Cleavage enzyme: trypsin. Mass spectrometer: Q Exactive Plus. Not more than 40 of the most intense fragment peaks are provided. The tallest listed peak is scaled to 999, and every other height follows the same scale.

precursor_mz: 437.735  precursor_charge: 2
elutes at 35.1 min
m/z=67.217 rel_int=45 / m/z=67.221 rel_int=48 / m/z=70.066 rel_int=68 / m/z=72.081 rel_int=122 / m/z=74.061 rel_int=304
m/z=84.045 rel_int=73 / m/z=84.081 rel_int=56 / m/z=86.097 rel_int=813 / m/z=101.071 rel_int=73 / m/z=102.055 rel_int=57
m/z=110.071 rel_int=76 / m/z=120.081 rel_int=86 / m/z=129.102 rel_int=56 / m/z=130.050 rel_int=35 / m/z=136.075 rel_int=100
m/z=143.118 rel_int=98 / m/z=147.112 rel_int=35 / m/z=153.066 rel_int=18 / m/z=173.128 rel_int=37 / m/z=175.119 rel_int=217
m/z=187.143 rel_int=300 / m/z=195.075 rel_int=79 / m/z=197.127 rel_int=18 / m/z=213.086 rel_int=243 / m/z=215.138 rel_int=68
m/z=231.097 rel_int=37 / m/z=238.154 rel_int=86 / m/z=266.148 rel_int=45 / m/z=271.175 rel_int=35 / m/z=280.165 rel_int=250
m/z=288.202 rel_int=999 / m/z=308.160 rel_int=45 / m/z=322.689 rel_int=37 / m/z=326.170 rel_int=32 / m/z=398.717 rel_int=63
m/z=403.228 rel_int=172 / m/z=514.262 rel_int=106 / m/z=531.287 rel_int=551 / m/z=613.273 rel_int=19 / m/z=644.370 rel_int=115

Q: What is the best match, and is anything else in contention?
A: (ac)-STLQDIR
Reliability: 0.99
Other contenders: none

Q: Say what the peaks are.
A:
ion	m/z
y2	288.202
immonium L/I	86.097
y4	531.287
immonium T	74.061
internal TL-CO	187.143
b2-H2O	213.086
y1	175.119
y3	403.228
y5	644.370
y4-NH3	514.262
immonium Q-NH3	84.045
immonium Q	101.071
internal TL	215.138
a1	102.055
y4 2+	266.148
b2	231.097
y5 2+	322.689
y2-NH3	271.175
b1	130.050
b3-H2O	326.170
internal TL-H2O	197.127

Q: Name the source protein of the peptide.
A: GAP40 protein (TGGT1_249850, A0A125YP05), residues 2 to 8.